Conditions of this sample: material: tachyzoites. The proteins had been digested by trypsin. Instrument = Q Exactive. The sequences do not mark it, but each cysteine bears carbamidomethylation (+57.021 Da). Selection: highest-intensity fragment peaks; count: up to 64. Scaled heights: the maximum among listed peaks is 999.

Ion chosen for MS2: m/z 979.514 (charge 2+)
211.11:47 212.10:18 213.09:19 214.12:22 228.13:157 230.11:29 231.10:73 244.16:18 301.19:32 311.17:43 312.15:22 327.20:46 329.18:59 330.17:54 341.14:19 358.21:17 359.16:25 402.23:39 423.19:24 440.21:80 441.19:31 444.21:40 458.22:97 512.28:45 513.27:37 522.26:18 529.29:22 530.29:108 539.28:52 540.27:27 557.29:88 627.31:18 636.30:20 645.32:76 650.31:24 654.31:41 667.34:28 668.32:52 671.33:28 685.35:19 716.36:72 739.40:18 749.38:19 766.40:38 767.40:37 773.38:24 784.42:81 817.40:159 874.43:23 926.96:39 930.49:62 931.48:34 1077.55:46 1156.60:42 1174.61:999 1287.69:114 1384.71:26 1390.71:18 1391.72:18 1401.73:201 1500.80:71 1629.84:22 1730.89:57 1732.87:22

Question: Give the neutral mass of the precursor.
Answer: M = (m/z − 1.00728) × 2 = 1957.013 Da.

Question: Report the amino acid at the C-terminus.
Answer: Lysine, K.

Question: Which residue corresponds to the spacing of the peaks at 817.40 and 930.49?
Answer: The spacing of 113.09 matches leucine or isoleucine (L/I), whose residue mass is 113.08.

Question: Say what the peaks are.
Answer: y(2) +PK at 244.16 | y(3) +G at 301.19 | y(4) +T at 402.23 | y(5) +Q at 530.29 | y(6) +D at 645.32 | y(7) +A at 716.36 | y(8) +T at 817.40 | y(9) +I at 930.49 | y(10) +F at 1077.55 | y(10)²⁺ at 539.28 | y(11) +P at 1174.61 | y(12) +L at 1287.69 | y(13) +N at 1401.73 | y(14) +V at 1500.80 | y(15) +E at 1629.84 | y(16) +T at 1730.89 | b(2) +VQ at 228.13 | b(3) +T at 329.18 | b(4) +E at 458.22 | b(5) +V at 557.29 | b(6) +N at 671.33 | b(7) +L at 784.42 | y(5)-H2O at 512.28 | y(5)-NH3 at 513.27 | y(6)-H2O at 627.31 | y(11)-H2O at 1156.60 | y(13)-NH3 at 1384.71 | b(2)-NH3 at 211.11 | b(3)-H2O at 311.17 | b(3)-NH3 at 312.15 | b(4)-H2O at 440.21 | b(4)-NH3 at 441.19 | b(6)-NH3 at 654.31 | b(7)-H2O at 766.40 | b(7)-NH3 at 767.40 | a(5) at 529.29 | QT-H2O internal at 212.10 | TE-H2O internal at 213.09 | VN internal at 214.12 | QT internal at 230.11 | TE internal at 231.10 | VNL internal at 327.20 | TEV internal at 330.17 | QTE-H2O internal at 341.14 | LPF internal at 358.21 | QTE internal at 359.16 | TEVN internal at 444.21

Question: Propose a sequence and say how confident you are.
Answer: VQTEVNLPFITADQTGPK
Probability: 0.99

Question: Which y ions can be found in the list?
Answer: y2, y3, y4, y5, y6, y7, y8, y9, y10, y11, y12, y13, y14, y15 and y16.

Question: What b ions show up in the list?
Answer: b2, b3, b4, b5, b6 and b7.